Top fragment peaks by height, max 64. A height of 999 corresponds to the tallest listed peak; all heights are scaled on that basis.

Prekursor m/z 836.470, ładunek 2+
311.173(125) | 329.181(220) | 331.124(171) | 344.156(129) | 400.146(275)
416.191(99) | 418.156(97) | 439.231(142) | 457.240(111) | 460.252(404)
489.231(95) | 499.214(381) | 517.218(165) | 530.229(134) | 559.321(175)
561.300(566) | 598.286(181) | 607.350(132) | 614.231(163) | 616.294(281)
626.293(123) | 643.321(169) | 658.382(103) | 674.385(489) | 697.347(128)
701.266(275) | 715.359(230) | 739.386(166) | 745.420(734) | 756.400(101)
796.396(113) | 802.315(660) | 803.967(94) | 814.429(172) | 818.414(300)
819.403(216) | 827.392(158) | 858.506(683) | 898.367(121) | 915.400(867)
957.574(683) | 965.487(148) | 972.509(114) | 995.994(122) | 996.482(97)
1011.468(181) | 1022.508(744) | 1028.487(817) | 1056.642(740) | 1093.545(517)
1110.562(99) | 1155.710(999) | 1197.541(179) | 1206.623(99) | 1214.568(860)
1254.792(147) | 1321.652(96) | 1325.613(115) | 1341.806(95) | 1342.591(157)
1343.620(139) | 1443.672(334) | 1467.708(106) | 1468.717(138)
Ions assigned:
| m/z | ion |
|---|---|
| 460.252 | y4+ |
| 561.300 | y5+ +T |
| 674.385 | y6+ +I |
| 745.420 | y7+ +A |
| 858.506 | y8+ +L |
| 957.574 | y9+ +V |
| 1056.642 | y10+ +V |
| 1155.710 | y11+ +V |
| 1254.792 | y12+ +V |
| 1341.806 | y13+ +S |
| 331.124 | b3+ +SDQ |
| 418.156 | b4+ +S |
| 616.294 | b6+ +VV |
| 715.359 | b7+ +V |
| 814.429 | b8+ +V |
| 400.146 | b4-H2O+ |
| 499.214 | b5-H2O+ |
| 598.286 | b6-H2O+ |
| 697.347 | b7-H2O+ |
Plausible peptides:
1) SDQSVVVVLAITPTSR (99%)
PTMs: none
Chemical formula: C72H126N20O25
Explained intensity: 42%
Bonds covered: 10 of 15
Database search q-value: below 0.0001
Taxon: Myxococcus xanthus
Probable second peptide in the scan: GEYDLAGFC[Carbamidomethyl]VGVVER/2 at m/z 835.90, with y5+ 559.321, y7+ 818.414, y8+ 965.487, y9+ 1022.508, y10+ 1093.545, y11+ 1206.623, y12+ 1321.652

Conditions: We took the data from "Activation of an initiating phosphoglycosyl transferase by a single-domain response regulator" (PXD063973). The material is from Myxococcus xanthus DK 1622. The sample: strain: DK1622 background; material: cells. Proteins were cut into peptides with trypsin. Spectra were recorded on Orbitrap Exploris 480 using HCD fragmentation.